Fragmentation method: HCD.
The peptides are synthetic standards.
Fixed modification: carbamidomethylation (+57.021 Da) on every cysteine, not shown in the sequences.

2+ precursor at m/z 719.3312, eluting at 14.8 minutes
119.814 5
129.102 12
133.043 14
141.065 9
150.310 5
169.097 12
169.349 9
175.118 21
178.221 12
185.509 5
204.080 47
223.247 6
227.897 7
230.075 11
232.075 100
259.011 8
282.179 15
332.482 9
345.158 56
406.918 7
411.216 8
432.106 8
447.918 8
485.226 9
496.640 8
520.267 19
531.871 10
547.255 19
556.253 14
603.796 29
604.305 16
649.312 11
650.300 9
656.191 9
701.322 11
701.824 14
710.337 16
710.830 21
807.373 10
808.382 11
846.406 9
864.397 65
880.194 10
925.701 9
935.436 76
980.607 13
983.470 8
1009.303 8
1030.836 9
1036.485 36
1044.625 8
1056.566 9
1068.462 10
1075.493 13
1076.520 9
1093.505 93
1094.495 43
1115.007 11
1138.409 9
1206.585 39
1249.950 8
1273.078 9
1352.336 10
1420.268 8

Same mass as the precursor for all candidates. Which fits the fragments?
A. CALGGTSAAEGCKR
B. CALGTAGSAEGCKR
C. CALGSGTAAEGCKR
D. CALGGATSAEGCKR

It is B, CALGTAGSAEGCKR. Matched b and y ion counts: 10 for A, 13 for B, 10 for C and 11 for D.

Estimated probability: 0.99
Peak identities:
133.04 → a1+
175.12 → y1+
204.08 → a2+
232.08 → b2+
345.16 → b3+
520.27 → y4+
547.26 → y11++
556.25 → b6-H2O+
603.80 → y12++
649.31 → y5+
807.37 → y7+
864.40 → y8+
935.44 → y9+
1036.49 → y10+
1075.49 → y11-H2O+
1093.51 → y11+
1206.59 → y12+